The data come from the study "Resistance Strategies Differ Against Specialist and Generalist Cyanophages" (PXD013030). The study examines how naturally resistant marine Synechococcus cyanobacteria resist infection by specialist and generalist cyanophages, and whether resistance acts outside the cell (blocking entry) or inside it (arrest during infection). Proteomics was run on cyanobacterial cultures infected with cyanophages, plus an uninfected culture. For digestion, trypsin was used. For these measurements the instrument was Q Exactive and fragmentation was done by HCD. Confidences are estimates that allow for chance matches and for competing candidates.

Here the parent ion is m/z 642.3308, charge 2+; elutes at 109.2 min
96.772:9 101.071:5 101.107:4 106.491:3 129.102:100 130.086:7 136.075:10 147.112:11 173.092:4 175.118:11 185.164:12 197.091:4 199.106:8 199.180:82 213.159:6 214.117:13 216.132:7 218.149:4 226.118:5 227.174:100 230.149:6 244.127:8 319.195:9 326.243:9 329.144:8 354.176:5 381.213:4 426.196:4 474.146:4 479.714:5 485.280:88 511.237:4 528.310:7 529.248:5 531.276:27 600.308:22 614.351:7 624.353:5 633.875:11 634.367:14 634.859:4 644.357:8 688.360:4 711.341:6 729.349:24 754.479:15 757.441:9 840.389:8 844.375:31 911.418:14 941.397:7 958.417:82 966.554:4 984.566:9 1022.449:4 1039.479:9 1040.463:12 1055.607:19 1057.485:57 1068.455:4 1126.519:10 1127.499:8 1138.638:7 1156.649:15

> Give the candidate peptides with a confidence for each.
LLVNDEDPNVR
Conf.: near certain, 99%

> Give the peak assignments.
175.118: y1 | 185.164: int. LV-CO | 199.180: a2 | 213.159: int. LV | 214.117: int. VN | 227.174: b2 | 326.243: b3 | 329.144: int. VND | 426.196: int. DPNV | 474.146: int. NDED | 479.714: y8^2 | 485.280: y4 | 529.248: y9^2 | 600.308: y5 | 711.341: y6-H2O | 729.349: y6 | 844.375: y7 | 941.397: y8-NH3 | 958.417: y8 | 1039.479: y9-H2O | 1040.463: y9-NH3 | 1057.485: y9

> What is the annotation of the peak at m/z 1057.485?
The signal at m/z 1057.485 is annotated y9: the last 9 residues (VNDEDPNVR), charge 1+.